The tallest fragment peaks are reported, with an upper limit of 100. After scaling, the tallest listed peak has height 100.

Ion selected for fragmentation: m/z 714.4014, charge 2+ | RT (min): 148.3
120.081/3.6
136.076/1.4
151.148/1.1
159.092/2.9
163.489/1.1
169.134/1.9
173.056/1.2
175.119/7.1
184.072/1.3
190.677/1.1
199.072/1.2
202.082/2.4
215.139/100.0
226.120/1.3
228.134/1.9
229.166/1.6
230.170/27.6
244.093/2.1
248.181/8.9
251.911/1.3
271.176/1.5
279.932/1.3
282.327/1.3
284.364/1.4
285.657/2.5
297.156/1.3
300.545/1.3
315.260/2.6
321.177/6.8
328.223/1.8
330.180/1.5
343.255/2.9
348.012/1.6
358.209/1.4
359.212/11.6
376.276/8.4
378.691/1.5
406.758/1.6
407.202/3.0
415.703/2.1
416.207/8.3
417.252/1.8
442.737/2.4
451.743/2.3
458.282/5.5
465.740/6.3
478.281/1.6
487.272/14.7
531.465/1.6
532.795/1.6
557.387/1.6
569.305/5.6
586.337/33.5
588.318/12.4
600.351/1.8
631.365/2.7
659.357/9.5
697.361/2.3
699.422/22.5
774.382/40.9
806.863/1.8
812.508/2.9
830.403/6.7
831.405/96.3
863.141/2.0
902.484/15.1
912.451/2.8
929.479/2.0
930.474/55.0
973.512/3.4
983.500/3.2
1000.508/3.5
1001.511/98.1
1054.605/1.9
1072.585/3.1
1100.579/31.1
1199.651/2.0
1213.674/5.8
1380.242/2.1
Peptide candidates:
1) [+229.1629]-EQTADGVAVIPV [99%]
Modifications: a TMT 6/10/11-plex tag on the N-terminus
Elemental formula: C60[13C]4H107N14[15N]O21
Precursor error: +0.8 ppm
Matched intensity: 72%
Protein match: ADP-sugar pyrophosphatase (NUDT5, Q9UKK9)
Protein's organism: Homo sapiens
Cleavage: one end was not made by the enzyme
Order taken from the database: P11-V12
Peak labels: 215.139 y2 +PV, 328.223 y3 +I, 359.212 b1 +[+229.1629]-E, 487.272 b2 +Q, 588.318 b3 +T, 659.357 b4 +A, 774.382 b5 +D, 831.405 b6 +G, 930.474 b7 +V, 1001.511 b8 +A, 1100.579 b9 +V, 1213.674 b10 +I, 983.500 b8-H2O, 631.365 a4, 902.484 a7, 973.512 a8, 1072.585 a9, 173.056 internal DG, 228.134 internal GVA, 244.093 internal ADG, 230.170 tag ion

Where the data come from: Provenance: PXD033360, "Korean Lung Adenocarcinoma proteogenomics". In terms of species, the sample is from Homo sapiens. Recorded for this sample: material: lung tissue; clinical group: never-smoker lung adenocarcinoma without EGFR or ALK alteration; extract: tryptic peptides, high-pH reversed-phase fraction, global proteome; fraction: 12. Digestion enzyme: trypsin. Spectra were recorded on Q Exactive using HCD fragmentation.